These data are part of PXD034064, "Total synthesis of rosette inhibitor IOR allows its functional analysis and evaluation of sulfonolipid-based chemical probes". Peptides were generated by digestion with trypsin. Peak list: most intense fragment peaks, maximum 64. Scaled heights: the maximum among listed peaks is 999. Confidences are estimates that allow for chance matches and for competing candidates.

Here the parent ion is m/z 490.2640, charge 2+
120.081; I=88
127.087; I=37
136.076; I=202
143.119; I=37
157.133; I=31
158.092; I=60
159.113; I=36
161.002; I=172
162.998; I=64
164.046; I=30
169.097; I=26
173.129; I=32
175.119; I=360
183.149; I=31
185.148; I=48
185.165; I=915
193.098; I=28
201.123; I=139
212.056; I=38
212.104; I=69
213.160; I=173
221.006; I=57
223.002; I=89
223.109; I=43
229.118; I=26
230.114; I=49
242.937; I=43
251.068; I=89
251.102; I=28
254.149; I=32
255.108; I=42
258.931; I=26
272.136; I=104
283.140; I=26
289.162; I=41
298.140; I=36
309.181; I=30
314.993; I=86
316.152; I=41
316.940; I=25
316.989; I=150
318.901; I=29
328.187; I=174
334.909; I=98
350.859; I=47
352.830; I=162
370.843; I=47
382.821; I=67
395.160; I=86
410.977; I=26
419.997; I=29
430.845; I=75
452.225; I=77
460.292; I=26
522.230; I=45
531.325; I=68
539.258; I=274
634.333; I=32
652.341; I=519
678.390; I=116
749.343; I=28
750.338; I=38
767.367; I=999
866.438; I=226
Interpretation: IVDLSYNR, high
Modified residues: none
Formula: C43H70N12O14
Monoisotopic mass: 978.5134 Da
Precursor mass error: +0.0 ppm
Explained intensity: 66%
Cleavages seen: 7 of 7
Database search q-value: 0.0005
Protein match: poly(A)-specific ribonuclease (PTSG_12983, F2UPC9)
Residues: 82-89
Taxon: Salpingoeca rosetta
Observed mass: 978.513 Da
Order taken from the database: none
Explained peaks: y(1) +R (175.119), y(2) +N (289.162), y(3) +Y (452.225), y(4) +S (539.258), y(5) +L (652.341), y(6) +D (767.367), y(7) +V (866.438), b(2) +IV (213.160), b(3) +D (328.187), y(1)-NH3 (158.092), y(2)-NH3 (272.136), y(4)-NH3 (522.230), y(5)-H2O (634.333), y(6)-NH3 (750.338), a(2) (185.165), internal LS-CO (173.129), internal LS (201.123), internal SY-CO (223.109), internal DL (229.118), internal SY (251.102), internal DLS-H2O (298.140), internal DLS (316.152), imm Y (136.076)